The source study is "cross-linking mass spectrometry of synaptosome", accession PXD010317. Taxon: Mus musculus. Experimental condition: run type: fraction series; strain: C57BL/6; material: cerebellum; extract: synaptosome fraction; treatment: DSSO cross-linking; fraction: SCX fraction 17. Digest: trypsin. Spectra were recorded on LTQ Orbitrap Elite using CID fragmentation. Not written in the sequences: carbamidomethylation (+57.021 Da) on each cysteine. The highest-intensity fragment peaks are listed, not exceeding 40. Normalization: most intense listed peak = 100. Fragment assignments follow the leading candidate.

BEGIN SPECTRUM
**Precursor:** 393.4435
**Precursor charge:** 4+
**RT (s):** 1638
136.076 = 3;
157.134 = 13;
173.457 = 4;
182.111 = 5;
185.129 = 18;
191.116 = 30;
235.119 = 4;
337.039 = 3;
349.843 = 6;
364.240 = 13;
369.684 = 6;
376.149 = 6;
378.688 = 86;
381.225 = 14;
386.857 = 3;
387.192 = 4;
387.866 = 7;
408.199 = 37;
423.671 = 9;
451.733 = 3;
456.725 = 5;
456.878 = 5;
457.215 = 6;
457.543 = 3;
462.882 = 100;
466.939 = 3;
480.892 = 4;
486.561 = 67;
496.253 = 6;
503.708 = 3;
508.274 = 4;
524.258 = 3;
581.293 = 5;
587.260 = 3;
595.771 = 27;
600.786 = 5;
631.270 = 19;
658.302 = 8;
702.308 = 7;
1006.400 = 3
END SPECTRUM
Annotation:
  381.225 y3 +PHK
  191.116 y3++
  496.253 y4 +D
  378.688 y6++ +PY
  600.786 y10++
  658.302 y11++ +D
  462.882 y12+++ +A
  486.561 y13+++ +A
  185.129 b2 +LA
  408.199 b8++
  456.725 b9++ +P
  595.771 b11++ +YD
  369.684 y6-H2O++
  587.260 b11-NH3++
  157.134 a2
  524.258 precursor+++
  235.119 internal PH
  376.149 internal DPY
  136.076 Y immonium
Best hit: LAADNSKDPYDPHK, 0.99
Chemical formula: C68H103N19O24
Calculated monoisotopic mass: 1569.7423 Da
Error: +1.6 ppm
Matched intensity: 79%
Backbone bonds with an ion: 8 of 13
Organism: Mus musculus
Measured neutral mass: 1569.745 Da